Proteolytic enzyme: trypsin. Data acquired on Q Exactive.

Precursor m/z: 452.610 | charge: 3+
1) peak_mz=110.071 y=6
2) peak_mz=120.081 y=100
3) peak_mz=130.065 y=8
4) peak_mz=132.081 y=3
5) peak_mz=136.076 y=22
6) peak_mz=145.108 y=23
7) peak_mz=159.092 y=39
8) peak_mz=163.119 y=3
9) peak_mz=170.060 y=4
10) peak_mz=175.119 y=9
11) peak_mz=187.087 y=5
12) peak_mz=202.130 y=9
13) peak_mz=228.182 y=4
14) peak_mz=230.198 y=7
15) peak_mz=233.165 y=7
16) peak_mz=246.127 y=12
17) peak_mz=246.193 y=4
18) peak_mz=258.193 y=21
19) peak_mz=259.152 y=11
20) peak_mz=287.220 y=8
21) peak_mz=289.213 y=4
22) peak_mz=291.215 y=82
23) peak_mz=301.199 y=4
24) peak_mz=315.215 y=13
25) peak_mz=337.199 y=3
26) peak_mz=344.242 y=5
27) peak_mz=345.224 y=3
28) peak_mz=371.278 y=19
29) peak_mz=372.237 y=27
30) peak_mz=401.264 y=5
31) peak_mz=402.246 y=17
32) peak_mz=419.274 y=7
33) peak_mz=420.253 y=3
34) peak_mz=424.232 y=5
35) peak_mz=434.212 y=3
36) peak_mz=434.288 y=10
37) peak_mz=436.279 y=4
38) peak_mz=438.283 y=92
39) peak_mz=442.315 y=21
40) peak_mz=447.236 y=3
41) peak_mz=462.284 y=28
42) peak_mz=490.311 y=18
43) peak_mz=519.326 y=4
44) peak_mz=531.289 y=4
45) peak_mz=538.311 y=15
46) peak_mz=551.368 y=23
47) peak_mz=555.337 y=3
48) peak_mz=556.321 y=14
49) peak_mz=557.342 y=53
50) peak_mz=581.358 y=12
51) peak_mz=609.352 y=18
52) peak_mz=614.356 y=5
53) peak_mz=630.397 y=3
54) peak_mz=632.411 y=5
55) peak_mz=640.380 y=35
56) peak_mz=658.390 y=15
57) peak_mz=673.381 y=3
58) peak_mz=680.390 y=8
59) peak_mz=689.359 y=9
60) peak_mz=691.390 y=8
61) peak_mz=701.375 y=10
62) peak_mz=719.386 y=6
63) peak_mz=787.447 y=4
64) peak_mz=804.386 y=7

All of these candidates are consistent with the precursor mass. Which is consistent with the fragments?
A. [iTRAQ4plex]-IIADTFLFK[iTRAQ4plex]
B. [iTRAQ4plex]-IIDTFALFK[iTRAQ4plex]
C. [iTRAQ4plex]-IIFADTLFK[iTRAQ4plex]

A; [iTRAQ4plex]-IIADTFLFK[iTRAQ4plex].

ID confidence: confident, 99%
Peaks accounted for:
120.081 F immonium
145.108 tag ion
230.198 a1
258.193 b1
291.215 y1
371.278 b2
438.283 y2
442.315 b3
551.368 y3
557.342 b4
630.397 a5
640.380 b5-H2O
658.390 b5
787.447 b6-H2O